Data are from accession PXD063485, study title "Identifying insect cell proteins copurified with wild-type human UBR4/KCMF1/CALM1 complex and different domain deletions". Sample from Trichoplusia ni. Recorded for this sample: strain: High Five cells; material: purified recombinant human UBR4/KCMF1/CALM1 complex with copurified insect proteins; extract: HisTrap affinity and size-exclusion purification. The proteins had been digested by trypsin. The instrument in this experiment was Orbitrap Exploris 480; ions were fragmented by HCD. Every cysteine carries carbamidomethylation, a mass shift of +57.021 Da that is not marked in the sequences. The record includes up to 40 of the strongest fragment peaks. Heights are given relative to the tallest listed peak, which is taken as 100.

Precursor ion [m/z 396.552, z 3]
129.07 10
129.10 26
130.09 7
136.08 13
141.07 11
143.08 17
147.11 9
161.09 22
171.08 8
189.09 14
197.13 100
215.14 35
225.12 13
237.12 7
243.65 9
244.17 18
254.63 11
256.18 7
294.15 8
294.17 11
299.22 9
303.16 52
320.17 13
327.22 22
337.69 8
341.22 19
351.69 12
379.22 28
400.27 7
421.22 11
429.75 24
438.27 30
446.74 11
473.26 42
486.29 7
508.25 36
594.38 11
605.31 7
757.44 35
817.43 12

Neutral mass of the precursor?
A neutral mass of 1186.634 Da follows from (m/z − 1.00728) × 3.

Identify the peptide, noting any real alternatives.
ELSTYRPPPK (confidence 0.99)

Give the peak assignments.
129.10,y(1)-H2O
130.09,y(1)-NH3
136.08,imm. Y
147.11,y(1)
215.14,a(2)
225.12,b(2)-H2O
244.17,y(2)
341.22,y(3)
379.22,y(6)^2+
421.22,int TYR
429.75,y(7)^2+
438.27,y(4)
473.26,y(8)^2+
508.25,int STYR
594.38,y(5)
757.44,y(6)